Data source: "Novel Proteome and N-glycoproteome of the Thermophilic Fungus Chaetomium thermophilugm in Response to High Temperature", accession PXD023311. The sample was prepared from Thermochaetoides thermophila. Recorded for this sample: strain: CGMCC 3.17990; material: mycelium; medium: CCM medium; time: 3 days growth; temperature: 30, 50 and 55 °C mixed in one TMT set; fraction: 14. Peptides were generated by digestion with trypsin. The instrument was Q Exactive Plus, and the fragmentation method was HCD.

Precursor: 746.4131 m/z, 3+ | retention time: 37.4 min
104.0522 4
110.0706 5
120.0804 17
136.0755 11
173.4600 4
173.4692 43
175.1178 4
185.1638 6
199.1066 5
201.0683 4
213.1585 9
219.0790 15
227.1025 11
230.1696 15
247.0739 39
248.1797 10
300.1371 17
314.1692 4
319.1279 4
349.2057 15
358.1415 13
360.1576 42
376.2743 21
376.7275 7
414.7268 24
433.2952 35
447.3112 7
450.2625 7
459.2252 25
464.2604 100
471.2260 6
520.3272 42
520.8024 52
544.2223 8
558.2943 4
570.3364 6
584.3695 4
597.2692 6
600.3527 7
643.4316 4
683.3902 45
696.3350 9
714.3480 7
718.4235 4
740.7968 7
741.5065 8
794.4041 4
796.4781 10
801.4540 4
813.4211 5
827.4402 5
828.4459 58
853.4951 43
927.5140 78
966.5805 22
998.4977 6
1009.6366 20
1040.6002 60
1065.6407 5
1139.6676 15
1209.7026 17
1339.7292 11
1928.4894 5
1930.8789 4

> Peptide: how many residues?
It contains 19 residues.

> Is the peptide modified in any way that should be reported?
Yes (a TMT 6/10/11-plex tag on K19).

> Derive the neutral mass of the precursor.
2236.217 Da = 3 × (m/z − 1.00728).

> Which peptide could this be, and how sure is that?
DMIVVPEMIGSVIGIYSGK[TMT6plex], 0.90

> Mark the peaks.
[(104.05, "imm M"), (136.08, "imm Y"), (219.08, "a2"), (230.17, "whole tag"), (247.07, "b2"), (358.14, "int(PEM)"), (360.16, "b3"), (376.27, "y1"), (433.30, "y2"), (459.23, "b4"), (471.23, "int(PEMI)"), (520.33, "y3"), (558.29, "b5"), (683.39, "y4"), (796.48, "y5"), (853.50, "y6"), (966.58, "y7"), (1065.64, "y8"), (1209.70, "y10")]

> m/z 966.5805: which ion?
The m/z 966.5805 peak is y7, meaning the last 7 residues (IGIYSGK), charge 1+.

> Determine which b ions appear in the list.
b2, b3, b4 and b5.